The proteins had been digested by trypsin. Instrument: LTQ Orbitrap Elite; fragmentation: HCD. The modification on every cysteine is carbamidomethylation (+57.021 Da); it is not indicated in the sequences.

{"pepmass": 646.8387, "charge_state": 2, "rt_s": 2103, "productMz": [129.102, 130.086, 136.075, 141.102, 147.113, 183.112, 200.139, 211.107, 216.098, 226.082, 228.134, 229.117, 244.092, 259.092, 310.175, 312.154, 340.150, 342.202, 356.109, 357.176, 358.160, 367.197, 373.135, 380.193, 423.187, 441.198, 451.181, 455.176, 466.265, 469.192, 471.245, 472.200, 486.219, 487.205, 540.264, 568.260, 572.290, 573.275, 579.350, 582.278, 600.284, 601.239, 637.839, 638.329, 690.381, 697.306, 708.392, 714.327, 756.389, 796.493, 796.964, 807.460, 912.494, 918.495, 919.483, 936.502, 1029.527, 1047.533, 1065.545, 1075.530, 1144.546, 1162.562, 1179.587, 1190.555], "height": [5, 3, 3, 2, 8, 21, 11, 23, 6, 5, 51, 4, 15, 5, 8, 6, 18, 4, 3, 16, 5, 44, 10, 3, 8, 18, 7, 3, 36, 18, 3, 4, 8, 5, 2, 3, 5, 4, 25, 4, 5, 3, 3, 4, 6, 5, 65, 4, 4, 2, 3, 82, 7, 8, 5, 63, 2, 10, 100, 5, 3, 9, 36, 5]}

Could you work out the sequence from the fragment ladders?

Precursor: m/z 646.8387; charge: 2+; neutral mass: 1291.663 Da.

y ions, from the C-terminus, starting at water plus a proton (19.018):
y1 147.113: +128.095 = K
y2 310.175: +163.062 = Y
y3 367.197: +57.022 = G
y4 466.265: +99.068 = V
y5 579.350: +113.085 = L/I
y6 708.392: +129.042 = E
y7 807.460: +99.068 = V
y8 936.502: +129.042 = E
y9 1065.545: +129.043 = E
y10 1179.587: +114.042 = N
Spacing between the final y ion and MH+: 113.08 = L/I

b series, N-terminal residue first, counted from a proton (1.007):
b2 228.134: +227.127 = possibly A + R, or L/I + N, or Q + V
b3 357.176: +129.042 = E
b4 486.219: +129.043 = E
b6 714.327: +228.108 = possibly D + L/I, or E + V, or M + P

Peptide match LNEEVEIVGYK; calc. mass 1291.666 Da. The steps do not tell L from I, so the letters chosen there are not shown by the ladders.

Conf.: secure
Peak assignments: y1-H2O 129.102 | y1-NH3 130.086 | imm Y 136.075 | y1 147.113 | a2 200.139 | b2-NH3 211.107 | NE-CO internal 216.098 | NE-H2O internal 226.082 | b2 228.134 | EV internal 229.117 | NE internal 244.092 | EE internal 259.092 | y2 310.175 | b3-NH3 340.150 | VEI internal 342.202 | b3 357.176 | EEV internal 358.160 | y3 367.197 | NEE internal 373.135 | y4 466.265 | b4-NH3 469.192 | EVEI internal 471.245 | NEEV internal 472.200 | b4 486.219 | EEVE internal 487.205 | b5-NH3 568.260 | y5 579.350 | parent-H2O^2 637.839 | parent-NH3^2 638.329 | y6-H2O 690.381 | b6-NH3 697.306 | y6 708.392 | b6 714.327 | y7 807.460 | y8-H2O 918.495 | y8-NH3 919.483 | y8 936.502 | y9-H2O 1047.533 | y9 1065.545 | y10-NH3 1162.562 | y10 1179.587